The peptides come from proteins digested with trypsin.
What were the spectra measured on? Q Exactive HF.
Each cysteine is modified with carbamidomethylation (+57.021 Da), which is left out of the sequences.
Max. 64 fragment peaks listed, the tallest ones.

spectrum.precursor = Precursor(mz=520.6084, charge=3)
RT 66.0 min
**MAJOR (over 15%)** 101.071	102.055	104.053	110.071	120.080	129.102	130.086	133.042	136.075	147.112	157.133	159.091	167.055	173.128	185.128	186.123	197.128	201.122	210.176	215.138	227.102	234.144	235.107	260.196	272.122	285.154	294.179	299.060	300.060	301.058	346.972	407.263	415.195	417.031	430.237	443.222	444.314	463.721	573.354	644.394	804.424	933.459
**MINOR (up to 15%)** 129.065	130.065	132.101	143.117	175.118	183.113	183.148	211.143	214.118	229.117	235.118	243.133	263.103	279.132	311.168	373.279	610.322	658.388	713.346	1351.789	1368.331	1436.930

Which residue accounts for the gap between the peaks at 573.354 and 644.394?
The spacing of 71.040 matches alanine (A), whose residue mass is 71.037.

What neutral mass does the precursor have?
The m/z less the proton mass (1.00728), all multiplied by 3, is 1558.803 Da.

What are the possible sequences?
ASANVAIECAEALLK
Confidence: confident
Alternative assignments: nothing close

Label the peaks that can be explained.
147.112 -> y(1) +K, 260.196 -> y(2) +L, 373.279 -> y(3) +L, 444.314 -> y(4) +A, 573.354 -> y(5) +E, 644.394 -> y(6) +A, 804.424 -> y(7) +C, 933.459 -> y(8) +E, 443.222 -> b(5), 129.102 -> y(1)-H2O, 130.086 -> y(1)-NH3, 610.322 -> b(7)-NH3, 102.055 -> immonium E, 133.042 -> immonium C(cam)

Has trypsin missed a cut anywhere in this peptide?
None.

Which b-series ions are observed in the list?
b5.

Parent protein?
ATP synthase F(1) complex subunit delta, mitochondrial (LOC116294842, A0A6P8HT25, Actinia tenebrosa), residues 147 to 161.

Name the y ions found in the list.
y1, y2, y3, y4, y5, y6, y7 and y8.